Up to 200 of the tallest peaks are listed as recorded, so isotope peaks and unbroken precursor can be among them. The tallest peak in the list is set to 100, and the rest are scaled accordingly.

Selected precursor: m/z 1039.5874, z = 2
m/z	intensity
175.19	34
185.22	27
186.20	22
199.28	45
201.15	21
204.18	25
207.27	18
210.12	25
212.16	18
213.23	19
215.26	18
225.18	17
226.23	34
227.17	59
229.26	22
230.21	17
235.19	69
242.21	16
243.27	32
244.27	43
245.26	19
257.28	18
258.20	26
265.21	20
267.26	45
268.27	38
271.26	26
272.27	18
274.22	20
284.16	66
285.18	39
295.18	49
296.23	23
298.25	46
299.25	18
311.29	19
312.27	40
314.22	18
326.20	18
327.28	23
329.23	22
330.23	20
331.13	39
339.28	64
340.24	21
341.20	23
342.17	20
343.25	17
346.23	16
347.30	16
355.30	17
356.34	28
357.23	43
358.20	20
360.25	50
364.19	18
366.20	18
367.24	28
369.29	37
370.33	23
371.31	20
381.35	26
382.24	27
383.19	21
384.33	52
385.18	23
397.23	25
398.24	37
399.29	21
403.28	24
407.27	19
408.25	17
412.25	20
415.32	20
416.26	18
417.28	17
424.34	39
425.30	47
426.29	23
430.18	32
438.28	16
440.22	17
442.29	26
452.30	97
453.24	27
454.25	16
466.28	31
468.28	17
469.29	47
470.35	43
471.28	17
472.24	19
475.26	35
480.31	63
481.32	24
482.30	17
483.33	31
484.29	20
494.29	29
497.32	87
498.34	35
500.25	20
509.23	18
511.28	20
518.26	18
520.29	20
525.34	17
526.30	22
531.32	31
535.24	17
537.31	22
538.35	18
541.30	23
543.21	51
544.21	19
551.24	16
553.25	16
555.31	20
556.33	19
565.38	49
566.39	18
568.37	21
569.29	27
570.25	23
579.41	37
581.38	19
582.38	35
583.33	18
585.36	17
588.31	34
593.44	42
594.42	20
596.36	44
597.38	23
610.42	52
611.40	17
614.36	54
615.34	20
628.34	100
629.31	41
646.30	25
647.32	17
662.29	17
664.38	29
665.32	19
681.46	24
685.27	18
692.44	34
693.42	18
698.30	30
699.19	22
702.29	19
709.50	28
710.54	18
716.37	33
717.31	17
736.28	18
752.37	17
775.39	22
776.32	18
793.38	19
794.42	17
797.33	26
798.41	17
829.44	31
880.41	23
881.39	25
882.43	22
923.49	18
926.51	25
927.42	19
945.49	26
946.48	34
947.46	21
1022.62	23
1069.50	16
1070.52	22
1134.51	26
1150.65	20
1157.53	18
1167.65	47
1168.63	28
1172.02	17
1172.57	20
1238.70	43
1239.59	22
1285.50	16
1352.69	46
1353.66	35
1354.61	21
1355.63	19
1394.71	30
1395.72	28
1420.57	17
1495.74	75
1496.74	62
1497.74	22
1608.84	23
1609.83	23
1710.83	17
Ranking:
  IIAATIE[Methyl]NAQPILQIDNAR (probable, 90%)
Mods: methylation on E7; Formula: C91H156N26O29; Error: +3.4 ppm; Bond coverage: 14 of 18; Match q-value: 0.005; Taxon: Homo sapiens; Precursor neutral mass: 2077.160 Da; Stretches of unproven order: Q10-I12, N17-A18
Annotation: 175.19 [y1] | 360.25 [y3] | 475.26 [y4] | 588.31 [y5] | 716.37 [y6] | 829.44 [y7] | 1167.65 [y10] | 1238.70 [y11] | 1352.69 [y12] | 1495.74 [y13] | 1608.84 [y14] | 926.51 [y17^2+] | 227.17 [b2] | 298.25 [b3] | 369.29 [b4] | 583.33 [b6] | 1150.65 [y10-NH3] | 452.30 [b5-H2O] | 565.38 [b6-H2O] | 199.28 [a2] | 442.29 [a5] | 453.24 [b5-H2O iso1] | 566.39 [b6-H2O iso1] | 717.31 [y6 iso1] | 1168.63 [y10 iso1] | 1239.59 [y11 iso1] | 1353.66 [y12 iso1] | 1496.74 [y13 iso1] | 1609.83 [y14 iso1]

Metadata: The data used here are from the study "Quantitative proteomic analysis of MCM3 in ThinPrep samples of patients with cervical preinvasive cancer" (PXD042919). The sample was obtained from Homo sapiens. The sample: material: cervical cytology cells (ThinPrep liquid-based sample); method: Orbitrap Fusion Lumos, DDA. enzyme=trypsin. Fragment tolerance: 0.5 m/z.